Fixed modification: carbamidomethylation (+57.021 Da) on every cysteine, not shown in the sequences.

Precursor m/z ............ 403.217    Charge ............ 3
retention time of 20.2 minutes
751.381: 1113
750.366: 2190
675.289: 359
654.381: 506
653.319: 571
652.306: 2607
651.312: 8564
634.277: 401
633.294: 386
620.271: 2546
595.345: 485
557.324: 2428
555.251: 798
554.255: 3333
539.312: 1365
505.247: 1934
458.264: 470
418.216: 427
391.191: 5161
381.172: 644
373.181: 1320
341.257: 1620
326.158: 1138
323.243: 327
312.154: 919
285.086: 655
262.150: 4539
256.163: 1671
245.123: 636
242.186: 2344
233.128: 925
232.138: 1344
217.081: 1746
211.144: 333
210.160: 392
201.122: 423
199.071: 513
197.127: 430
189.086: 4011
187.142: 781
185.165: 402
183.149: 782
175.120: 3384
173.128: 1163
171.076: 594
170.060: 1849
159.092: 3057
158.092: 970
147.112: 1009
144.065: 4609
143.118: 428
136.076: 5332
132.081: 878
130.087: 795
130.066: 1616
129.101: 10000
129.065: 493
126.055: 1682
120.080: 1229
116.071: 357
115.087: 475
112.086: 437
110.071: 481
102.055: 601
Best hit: DTLKVPYESR
P(correct): 99%
Formula: C53H86N14O18; Calculated monoisotopic mass: 1206.6245 Da; Backbone bonds with an ion: 7 of 9; Measured neutral mass: 1206.629 Da; Order taken from the database: D1-T2, L3-K4
Peak annotations: 175.120 (y1); 262.150 (y2); 391.191 (y3); 554.255 (y4); 651.312 (y5); 326.158 (y5^2); 750.366 (y6); 217.081 (b2); 458.264 (b4); 557.324 (b5); 654.381 (b6); 158.092 (y1-17); 245.123 (y2-17); 373.181 (y3-18); 633.294 (y5-18); 634.277 (y5-17); 199.071 (b2-18); 312.154 (b3-18); 539.312 (b5-18); 189.086 (a2); 197.127 (int(VP)); 242.186 (int(LK)); 102.055 (Imm-E); 112.086 (Imm-R-17); 136.076 (Imm-Y)

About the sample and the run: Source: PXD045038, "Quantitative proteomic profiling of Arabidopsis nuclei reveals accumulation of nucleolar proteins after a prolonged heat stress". Sample source (organism): Arabidopsis thaliana. Sample details: strain: Col-0; material: seedling nuclei; time: 15-day-old seedlings; medium: MS medium with 1% sucrose; extract: nuclear protein extract. Enzyme: trypsin. These spectra were measured on Q Exactive Plus.